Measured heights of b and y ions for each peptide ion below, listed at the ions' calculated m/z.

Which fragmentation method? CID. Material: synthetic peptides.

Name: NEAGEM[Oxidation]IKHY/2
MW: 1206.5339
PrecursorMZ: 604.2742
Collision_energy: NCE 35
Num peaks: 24
182.081 25 y1
244.093 376 b2
315.130 250 b3
319.140 408 y2
354.181 19 y5^2+
372.151 35 b4
418.702 20 y6^2+
445.208 8 b8^2+
447.213 223 y7^2+
447.235 223 y3
482.731 999 y8^2+
501.194 62 b5
513.737 196 b9^2+
547.253 184 y9^2+
560.319 99 y4
648.229 36 b6
707.354 186 y5
761.313 113 b7
836.397 90 y6
889.408 97 b8
893.419 573 y7
964.456 591 y8
1026.467 8 b9
1093.498 5 y9

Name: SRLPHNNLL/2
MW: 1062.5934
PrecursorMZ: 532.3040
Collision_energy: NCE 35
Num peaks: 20
244.140 45 b2
245.186 24 y2
296.172 7 b5^2+
353.193 30 b6^2+
357.224 91 b3
359.229 14 y3
410.215 348 b7^2+
410.737 296 y7^2+
454.277 16 b4
466.757 999 b8^2+
473.272 23 y4
488.788 4 y8^2+
591.336 107 b5
610.331 21 y5
705.379 46 b6
707.383 74 y6
819.422 16 b7
820.468 40 y7
932.506 3 b8
976.569 1 y8

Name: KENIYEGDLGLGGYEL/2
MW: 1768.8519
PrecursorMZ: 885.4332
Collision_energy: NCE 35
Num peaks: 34
258.145 15 b2
261.145 18 y2
372.188 28 b3
424.208 29 y3
475.217 33 b8^2+
481.229 40 y4
485.272 212 b4
538.251 172 y5
560.269 7 b10^2+
616.812 8 b11^2+
648.335 269 b5
651.335 85 y6
673.833 105 b13^2+
708.356 420 y7
755.365 204 b14^2+
777.378 569 b6
819.886 999 b15^2+
821.440 438 y8
834.399 69 b7
936.467 62 y9
949.426 270 b8
993.489 406 y10
1062.510 584 b9
1119.532 174 b10
1122.531 318 y11
1232.616 900 b11
1285.595 389 y12
1289.637 222 b12
1346.659 121 b13
1398.679 19 y13
1509.722 356 b14
1512.722 39 y14
1638.765 3 b15
1641.764 7 y15

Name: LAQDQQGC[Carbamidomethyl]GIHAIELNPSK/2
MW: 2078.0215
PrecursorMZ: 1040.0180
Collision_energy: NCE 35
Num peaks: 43
313.187 58 b3
331.198 386 y3
428.214 146 b4
445.241 297 y4
556.273 60 b5
558.325 292 y5
561.319 6 y10^2+
640.296 17 b12^2+
684.331 84 b6
687.367 614 y6
698.356 55 y13^2+
741.353 48 b7
761.359 24 b14^2+
762.385 35 y14^2+
800.451 382 y7
817.901 595 b15^2+
826.415 309 y15^2+
871.488 539 y8
874.923 64 b16^2+
883.928 182 y16^2+
901.383 54 b8
923.449 47 b17^2+
947.957 299 y17^2+
958.405 103 b9
966.965 59 b18^2+
983.476 147 y18^2+
1008.547 999 y9
1071.489 136 b10
1121.631 121 y10
1178.653 357 y11
1208.548 403 b11
1279.585 381 b12
1338.683 154 y12
1392.669 696 b13
1395.705 651 y13
1521.711 316 b14
1523.763 216 y14
1634.796 436 b15
1651.822 48 y15
1748.839 647 b16
1766.849 53 y16
1894.908 4 y17
1932.923 7 b18

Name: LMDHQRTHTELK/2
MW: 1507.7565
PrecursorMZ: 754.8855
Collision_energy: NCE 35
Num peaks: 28
245.132 4 b2
260.197 84 y2
360.159 6 b3
389.239 22 y3
490.287 83 y4
497.218 56 b4
506.780 14 y8^2+
510.246 47 b8^2+
560.769 51 b9^2+
575.310 999 y9^2+
625.276 832 b5
625.291 832 b10^2+
627.346 70 y5
632.823 132 y10^2+
681.833 886 b11^2+
698.344 47 y11^2+
728.394 139 y6
781.377 87 b6
882.425 60 b7
884.495 96 y7
1012.553 63 y8
1019.484 178 b8
1120.532 22 b9
1149.612 16 y9
1249.574 162 b10
1264.639 15 y10
1362.658 25 b11
1395.680 1 y11

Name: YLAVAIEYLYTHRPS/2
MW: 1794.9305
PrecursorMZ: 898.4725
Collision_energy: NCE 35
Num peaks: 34
277.155 51 b2
348.192 113 b3
359.204 61 y3
437.233 5 y7^2+
447.260 48 b4
496.263 131 y4
518.297 92 b5
583.285 23 y9^2+
597.310 289 y5
631.381 56 b6
639.828 35 y10^2+
675.346 75 y11^2+
719.374 7 b12^2+
724.880 158 y12^2+
760.374 756 y6
760.399 756 y13^2+
760.424 756 b7
797.425 999 b13^2+
816.941 49 y14^2+
845.951 86 b14^2+
873.458 250 y7
923.487 105 b8
1036.521 512 y8
1036.571 512 b9
1165.564 537 y9
1199.635 44 b10
1278.648 318 y10
1300.682 28 b11
1349.685 348 y11
1437.741 41 b12
1448.753 57 y12
1519.790 37 y13
1593.842 63 b13
1632.874 1 y14

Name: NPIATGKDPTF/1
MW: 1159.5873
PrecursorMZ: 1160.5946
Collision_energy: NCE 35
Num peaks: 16
325.187 8 b3
364.187 22 y3
396.224 71 b4
479.214 39 y4
497.272 71 b5
554.293 46 b6
607.309 58 y5
664.330 147 y6
682.388 158 b7
765.378 213 y7
797.415 999 b8
836.415 264 y8
894.468 18 b9
949.499 103 y9
995.516 136 b10
1046.552 146 y10

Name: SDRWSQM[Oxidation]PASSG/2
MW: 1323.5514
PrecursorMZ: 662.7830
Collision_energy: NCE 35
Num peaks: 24
203.066 1 b2
250.103 59 y3
321.140 6 y4
359.167 41 b3
418.193 695 y5
454.190 11 b7^2+
502.716 23 b8^2+
538.235 385 b9^2+
545.247 82 b4
561.753 13 y10^2+
565.229 172 y6
581.751 729 b10^2+
619.267 9 y11^2+
625.267 343 b11^2+
632.279 63 b5
693.287 30 y7
760.337 222 b6
780.319 48 y8
907.373 999 b7
966.399 47 y9
1004.425 5 b8
1075.463 272 b9
1122.500 3 y10
1162.495 48 b10

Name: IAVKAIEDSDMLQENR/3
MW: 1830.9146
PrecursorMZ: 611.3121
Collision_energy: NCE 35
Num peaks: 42
175.119 9 y1
185.128 13 b2
242.168 35 b5^2+
273.635 51 y4^2+
284.197 31 b3
289.162 134 y2
330.177 138 y5^2+
363.231 18 b7^2+
395.697 117 y6^2+
412.292 14 b4
418.204 507 y3
453.211 51 y7^2+
464.261 39 b9^2+
483.329 49 b5
496.727 72 y8^2+
521.774 362 b10^2+
546.263 999 y4
554.240 46 y9^2+
587.295 642 b11^2+
596.413 293 b6
618.762 6 y10^2+
643.837 799 b12^2+
659.347 388 y5
675.304 41 y11^2+
707.866 630 b13^2+
710.822 18 y12^2+
725.456 126 b7
772.387 329 b14^2+
774.870 25 y13^2+
790.388 132 y6
824.404 165 y14^2+
829.409 257 b15^2+
840.483 58 b8
859.923 262 y15^2+
905.415 47 y7
927.515 46 b9
992.447 9 y8
1042.542 350 b10
1107.474 5 y9
1173.582 277 b11
1236.516 2 y10
1286.666 64 b12

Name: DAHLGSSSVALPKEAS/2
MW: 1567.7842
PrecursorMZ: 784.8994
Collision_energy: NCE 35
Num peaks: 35
306.130 34 y3
324.130 95 b3
378.170 2 b8^2+
434.225 29 y4
437.214 79 b4
451.253 5 y9^2+
463.222 6 b10^2+
494.236 37 b5
531.277 695 y5
538.285 11 y11^2+
568.291 12 b12^2+
581.268 42 b6
623.338 21 y13^2+
632.338 20 b13^2+
644.361 144 y6
668.300 36 b7
691.867 249 y14^2+
696.859 208 b14^2+
715.398 112 y7
727.386 150 y15^2+
732.378 474 b15^2+
755.332 44 b8
814.467 22 y8
854.400 85 b9
901.499 45 y9
925.437 307 b10
988.531 47 y10
1038.521 999 b11
1075.563 56 y11
1132.584 222 y12
1135.574 23 b12
1245.668 90 y13
1263.669 20 b13
1382.727 4 y14
1392.712 1 b14